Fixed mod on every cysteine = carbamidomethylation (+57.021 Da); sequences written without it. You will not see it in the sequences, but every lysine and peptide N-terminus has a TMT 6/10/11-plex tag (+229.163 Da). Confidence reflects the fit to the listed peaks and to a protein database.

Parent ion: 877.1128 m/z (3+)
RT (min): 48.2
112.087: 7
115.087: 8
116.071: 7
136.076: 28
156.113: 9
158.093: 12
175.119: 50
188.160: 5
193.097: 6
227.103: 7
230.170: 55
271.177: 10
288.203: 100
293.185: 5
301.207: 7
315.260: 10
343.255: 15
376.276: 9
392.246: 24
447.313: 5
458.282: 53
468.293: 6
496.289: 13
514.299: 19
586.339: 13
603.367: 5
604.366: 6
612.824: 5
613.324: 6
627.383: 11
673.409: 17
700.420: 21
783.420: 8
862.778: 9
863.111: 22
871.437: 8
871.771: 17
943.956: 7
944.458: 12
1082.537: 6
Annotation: 175.119 [y(1)], 288.203 [y(2)], 514.299 [y(4)], 627.383 [y(5)], 392.246 [y(6)(2+)], 612.824 [y(9)(2+)], 343.255 [b(1)], 458.282 [b(2)], 586.339 [b(3)], 158.093 [y(1)-NH3], 271.177 [y(2)-NH3], 496.289 [y(4)-H2O], 315.260 [a(1)], 871.437 [p-NH3(3+)], 227.103 [internal PE], 112.087 [imm R-NH3], 136.076 [imm Y], 230.170 [whole tag], 613.324 [y(9)(2+) isotope], 871.771 [p-NH3(3+) isotope]
Peptide matches: {"LDQRGYNAQ(+0.98)EYYDRIPELR": "40%", "LDQRGYN(+0.98)AQEYYDRIPELR": "20%", "LDQ(+0.98)RGYNAQEYYDRIPELR": "15%", "LDQRGYNAQEYYDRIPELR via the M+1 peak": "10%"}

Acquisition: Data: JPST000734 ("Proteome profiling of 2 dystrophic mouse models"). Sample from Mus musculus. Protein cleavage by trypsin. Setup: Q Exactive, HCD.